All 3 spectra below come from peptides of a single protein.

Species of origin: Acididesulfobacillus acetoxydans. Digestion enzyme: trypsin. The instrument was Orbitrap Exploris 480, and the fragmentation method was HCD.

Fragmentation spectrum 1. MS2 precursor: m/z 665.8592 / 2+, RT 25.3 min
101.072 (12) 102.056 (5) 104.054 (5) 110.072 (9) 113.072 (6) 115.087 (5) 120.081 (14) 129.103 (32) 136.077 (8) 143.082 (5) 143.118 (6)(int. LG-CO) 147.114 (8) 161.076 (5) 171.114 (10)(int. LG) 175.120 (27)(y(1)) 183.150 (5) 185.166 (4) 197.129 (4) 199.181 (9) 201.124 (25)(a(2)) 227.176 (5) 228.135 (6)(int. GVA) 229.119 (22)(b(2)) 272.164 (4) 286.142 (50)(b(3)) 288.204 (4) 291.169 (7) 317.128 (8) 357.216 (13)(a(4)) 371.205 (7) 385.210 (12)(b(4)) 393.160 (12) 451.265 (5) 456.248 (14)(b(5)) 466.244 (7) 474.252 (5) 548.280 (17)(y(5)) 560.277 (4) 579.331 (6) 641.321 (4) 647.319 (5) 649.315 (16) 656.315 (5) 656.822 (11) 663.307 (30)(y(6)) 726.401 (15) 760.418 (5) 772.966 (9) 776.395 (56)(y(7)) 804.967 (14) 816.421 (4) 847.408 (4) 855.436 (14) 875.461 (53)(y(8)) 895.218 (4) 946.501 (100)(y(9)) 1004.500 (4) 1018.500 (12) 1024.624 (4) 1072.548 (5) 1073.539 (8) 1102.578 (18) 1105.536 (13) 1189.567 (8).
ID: DLGVAVLDNSTAR, confident, 99%

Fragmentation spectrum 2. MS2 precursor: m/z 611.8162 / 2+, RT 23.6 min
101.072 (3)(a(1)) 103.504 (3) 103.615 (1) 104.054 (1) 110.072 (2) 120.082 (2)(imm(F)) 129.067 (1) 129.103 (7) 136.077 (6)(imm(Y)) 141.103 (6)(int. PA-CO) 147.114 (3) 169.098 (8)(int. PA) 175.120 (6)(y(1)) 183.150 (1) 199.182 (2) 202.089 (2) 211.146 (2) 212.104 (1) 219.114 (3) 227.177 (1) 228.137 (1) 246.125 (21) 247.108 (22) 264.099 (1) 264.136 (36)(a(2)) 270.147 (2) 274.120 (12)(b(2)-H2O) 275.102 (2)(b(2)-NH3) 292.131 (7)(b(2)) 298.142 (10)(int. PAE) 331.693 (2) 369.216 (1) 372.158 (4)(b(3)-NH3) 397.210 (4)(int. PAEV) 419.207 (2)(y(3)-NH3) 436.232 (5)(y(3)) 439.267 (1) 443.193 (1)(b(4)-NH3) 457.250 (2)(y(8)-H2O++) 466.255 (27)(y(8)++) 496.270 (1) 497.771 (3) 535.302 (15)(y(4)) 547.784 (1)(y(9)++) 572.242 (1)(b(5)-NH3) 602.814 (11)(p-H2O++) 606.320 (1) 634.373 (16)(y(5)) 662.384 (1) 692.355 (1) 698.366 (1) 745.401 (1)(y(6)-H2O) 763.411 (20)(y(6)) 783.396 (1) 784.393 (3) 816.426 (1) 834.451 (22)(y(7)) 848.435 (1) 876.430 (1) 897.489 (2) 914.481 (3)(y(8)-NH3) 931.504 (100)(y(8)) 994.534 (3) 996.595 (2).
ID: QYPAEVVNFR, confident, 99%

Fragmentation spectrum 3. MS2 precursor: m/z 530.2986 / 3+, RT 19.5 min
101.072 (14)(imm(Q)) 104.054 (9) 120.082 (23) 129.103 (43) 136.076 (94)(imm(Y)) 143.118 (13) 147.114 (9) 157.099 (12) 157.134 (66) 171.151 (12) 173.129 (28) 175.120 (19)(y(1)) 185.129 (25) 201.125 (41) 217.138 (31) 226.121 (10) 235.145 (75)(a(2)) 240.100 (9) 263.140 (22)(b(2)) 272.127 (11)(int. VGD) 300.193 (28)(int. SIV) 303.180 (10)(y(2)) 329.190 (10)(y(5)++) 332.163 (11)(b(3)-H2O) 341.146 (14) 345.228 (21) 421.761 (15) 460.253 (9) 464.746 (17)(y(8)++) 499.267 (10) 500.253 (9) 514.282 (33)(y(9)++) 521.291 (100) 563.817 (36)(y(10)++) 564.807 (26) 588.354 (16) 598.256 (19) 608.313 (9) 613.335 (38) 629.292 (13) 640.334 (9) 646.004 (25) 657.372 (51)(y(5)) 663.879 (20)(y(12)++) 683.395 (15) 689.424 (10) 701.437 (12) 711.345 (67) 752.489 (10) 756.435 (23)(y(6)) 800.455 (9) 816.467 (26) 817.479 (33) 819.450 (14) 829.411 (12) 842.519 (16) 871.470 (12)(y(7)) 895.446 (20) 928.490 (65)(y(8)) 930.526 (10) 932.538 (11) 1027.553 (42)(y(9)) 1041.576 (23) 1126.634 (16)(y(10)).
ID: VYSIVVGDVPKEQR, confident, 99%
Looks chimeric with: ALLDRNPDPSPQDIKDGIR/4 at m/z 530.79, with 185.129 -> b(2); 345.228 -> y(3); 460.253 -> y(4); 588.354 -> y(5); 701.437 -> y(6); 816.467 -> y(7); 1041.576 -> y(9)

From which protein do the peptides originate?
ATP-grasp 4 super protein (DEACI_2861, A0A8S0X6B1).

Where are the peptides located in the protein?
DLGVAVLDNSTAR (19-31), QYPAEVVNFR (163-172), VYSIVVGDVPKEQR (312-325).

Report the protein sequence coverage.
They cover 9% of the protein, 37 of its 395 residues.